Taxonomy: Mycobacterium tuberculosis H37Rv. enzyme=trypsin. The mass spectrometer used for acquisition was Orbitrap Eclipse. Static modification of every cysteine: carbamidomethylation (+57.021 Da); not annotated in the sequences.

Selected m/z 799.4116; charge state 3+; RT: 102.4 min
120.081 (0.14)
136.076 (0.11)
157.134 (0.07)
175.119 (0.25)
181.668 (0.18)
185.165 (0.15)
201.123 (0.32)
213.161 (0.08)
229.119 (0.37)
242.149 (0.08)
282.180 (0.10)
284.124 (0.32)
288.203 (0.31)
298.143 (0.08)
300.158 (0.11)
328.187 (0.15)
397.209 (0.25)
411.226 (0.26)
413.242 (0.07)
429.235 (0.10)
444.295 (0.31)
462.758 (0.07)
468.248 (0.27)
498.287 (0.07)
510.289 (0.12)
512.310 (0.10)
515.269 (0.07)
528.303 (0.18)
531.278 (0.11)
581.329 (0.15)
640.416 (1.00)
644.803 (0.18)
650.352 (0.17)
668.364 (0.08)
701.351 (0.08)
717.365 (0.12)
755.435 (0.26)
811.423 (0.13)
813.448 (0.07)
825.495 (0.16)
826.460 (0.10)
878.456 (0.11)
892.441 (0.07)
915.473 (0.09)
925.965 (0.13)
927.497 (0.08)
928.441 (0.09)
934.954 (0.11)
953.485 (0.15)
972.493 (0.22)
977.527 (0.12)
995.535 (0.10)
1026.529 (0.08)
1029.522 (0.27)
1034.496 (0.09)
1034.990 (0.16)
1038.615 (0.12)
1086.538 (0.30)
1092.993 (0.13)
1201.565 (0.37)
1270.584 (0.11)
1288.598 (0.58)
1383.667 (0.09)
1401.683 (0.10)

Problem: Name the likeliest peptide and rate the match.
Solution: VEVSLPADLALSN[Deamidated]GGGCDPVGVIR
Probability correct: 0.99
Also possible: none

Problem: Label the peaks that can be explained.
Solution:
175.119 → y1+
288.203 → y2+
444.295 → y4+
640.416 → y6+
755.435 → y7+
915.473 → y8+
972.493 → y9+
1029.522 → y10+
1086.538 → y11+
1201.565 → y12+
1288.598 → y13+
644.803 → y13++
1401.683 → y14+
701.351 → y14++
229.119 → b2+
328.187 → b3+
528.303 → b5+
811.423 → b8+
995.535 → b10+
1270.584 → y13-H2O+
1383.667 → y14-H2O+
925.965 → y19-H2O++
397.209 → b4-H2O+
510.289 → b5-H2O+
977.527 → b10-H2O+
201.123 → a2+
185.165 → int. VI-CO
213.161 → int. VI
282.180 → int. LPA
284.124 → int. PAD
300.158 → int. ADL
413.242 → int. DLAL
429.235 → int. EVSL
468.248 → int. PADLA
581.329 → int. PADLAL